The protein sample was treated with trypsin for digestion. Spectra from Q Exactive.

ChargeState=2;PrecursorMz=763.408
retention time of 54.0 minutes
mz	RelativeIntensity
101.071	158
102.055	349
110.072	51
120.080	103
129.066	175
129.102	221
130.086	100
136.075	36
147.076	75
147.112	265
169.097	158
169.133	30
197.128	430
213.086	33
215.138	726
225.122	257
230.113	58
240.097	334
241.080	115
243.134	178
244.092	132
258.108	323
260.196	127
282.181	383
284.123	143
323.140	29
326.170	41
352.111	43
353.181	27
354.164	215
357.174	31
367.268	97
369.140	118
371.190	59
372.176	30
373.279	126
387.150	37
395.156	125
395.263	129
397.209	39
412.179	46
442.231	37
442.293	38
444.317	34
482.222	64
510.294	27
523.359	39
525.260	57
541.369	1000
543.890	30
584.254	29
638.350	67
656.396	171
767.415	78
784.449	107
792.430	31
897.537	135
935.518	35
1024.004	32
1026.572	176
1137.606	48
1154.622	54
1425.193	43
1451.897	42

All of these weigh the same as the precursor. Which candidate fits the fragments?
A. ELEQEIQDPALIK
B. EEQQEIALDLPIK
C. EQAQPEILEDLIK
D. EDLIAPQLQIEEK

A
Looking at matched b and y ions, we get 11 for A, 3 for B, 4 for C and 1 for D.

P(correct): 99%
Assignments:
* 147.112 = y1
* 260.196 = y2
* 373.279 = y3
* 444.317 = y4
* 541.369 = y5
* 656.396 = y6
* 784.449 = y7
* 897.537 = y8
* 1026.572 = y9
* 243.134 = b2
* 372.176 = b3
* 129.102 = y1-H2O
* 130.086 = y1-NH3
* 1137.606 = y10-NH3
* 225.122 = b2-H2O
* 354.164 = b3-H2O
* 482.222 = b4-H2O
* 102.055 = a1
* 215.138 = a2
* 169.097 = internal PA
* 213.086 = internal DP
* 230.113 = internal EQ-CO
* 240.097 = internal EQ-H2O
* 244.092 = internal QD
* 258.108 = internal EQ
* 282.181 = internal PAL
* 284.123 = internal DPA
* 353.181 = internal LEQ-H2O
* 357.174 = internal IQD
* 369.140 = internal EQE-H2O
* 371.190 = internal LEQ
* 387.150 = internal EQE
* 395.263 = internal PALI
* 397.209 = internal DPAL
* 412.179 = internal QDPA
* 101.071 = Imm-Q